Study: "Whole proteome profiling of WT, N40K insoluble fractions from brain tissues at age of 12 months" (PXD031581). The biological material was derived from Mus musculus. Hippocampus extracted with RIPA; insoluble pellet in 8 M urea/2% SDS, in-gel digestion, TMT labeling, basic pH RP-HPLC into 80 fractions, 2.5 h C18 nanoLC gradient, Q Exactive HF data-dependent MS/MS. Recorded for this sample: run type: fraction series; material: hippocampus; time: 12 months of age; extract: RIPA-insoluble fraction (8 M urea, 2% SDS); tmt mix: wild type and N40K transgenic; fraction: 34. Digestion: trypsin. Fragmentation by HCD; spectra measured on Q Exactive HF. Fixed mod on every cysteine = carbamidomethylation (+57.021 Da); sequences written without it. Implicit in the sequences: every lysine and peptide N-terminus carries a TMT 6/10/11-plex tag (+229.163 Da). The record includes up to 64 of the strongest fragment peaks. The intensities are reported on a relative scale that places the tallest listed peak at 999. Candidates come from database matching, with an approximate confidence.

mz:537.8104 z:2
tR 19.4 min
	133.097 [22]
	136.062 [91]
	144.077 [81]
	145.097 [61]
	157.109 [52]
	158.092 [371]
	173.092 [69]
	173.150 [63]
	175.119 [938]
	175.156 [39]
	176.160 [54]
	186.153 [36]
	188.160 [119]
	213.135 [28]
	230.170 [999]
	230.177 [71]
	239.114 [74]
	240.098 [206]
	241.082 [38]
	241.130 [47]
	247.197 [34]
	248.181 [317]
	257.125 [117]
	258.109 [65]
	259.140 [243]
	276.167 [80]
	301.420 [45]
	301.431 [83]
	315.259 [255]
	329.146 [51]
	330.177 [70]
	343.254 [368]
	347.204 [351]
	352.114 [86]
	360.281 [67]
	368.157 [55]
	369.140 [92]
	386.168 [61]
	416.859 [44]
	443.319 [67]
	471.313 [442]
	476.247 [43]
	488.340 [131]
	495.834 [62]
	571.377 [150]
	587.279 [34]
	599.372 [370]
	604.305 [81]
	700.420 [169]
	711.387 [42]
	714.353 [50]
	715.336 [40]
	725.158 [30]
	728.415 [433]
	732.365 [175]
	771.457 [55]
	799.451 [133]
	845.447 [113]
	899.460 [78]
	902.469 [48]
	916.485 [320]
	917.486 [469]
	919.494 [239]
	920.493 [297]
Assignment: LQQEATR [very high]
Modifications: only the fixed ones; Calculated monoisotopic mass: 1073.6032 Da; Matched intensity: 67%; Backbone bonds with an ion: 6 of 6; Species: Mus musculus; Neutral mass: 1073.606 Da; Order taken from the database: none
Assigned peaks: 145.097 -> internal AT-CO, 157.109 -> y1-H2O, 158.092 -> y1-NH3, 173.092 -> internal AT, 175.119 -> y1, 230.170 -> whole tag, 240.098 -> internal QE-H2O, 257.125 -> internal QQ, 258.109 -> internal QE, 259.140 -> y2-NH3, 276.167 -> y2, 315.259 -> a1, 329.146 -> internal QEA, 330.177 -> y3-NH3, 343.254 -> b1, 347.204 -> y3, 368.157 -> internal QQE-H2O, 386.168 -> internal QQE, 443.319 -> a2, 471.313 -> b2, 476.247 -> y4, 571.377 -> a3, 587.279 -> y5-NH3, 599.372 -> b3, 604.305 -> y5, 700.420 -> a4, 711.387 -> b4-NH3, 714.353 -> y6-H2O, 715.336 -> y6-NH3, 728.415 -> b4, 732.365 -> y6, 771.457 -> a5, 799.451 -> b5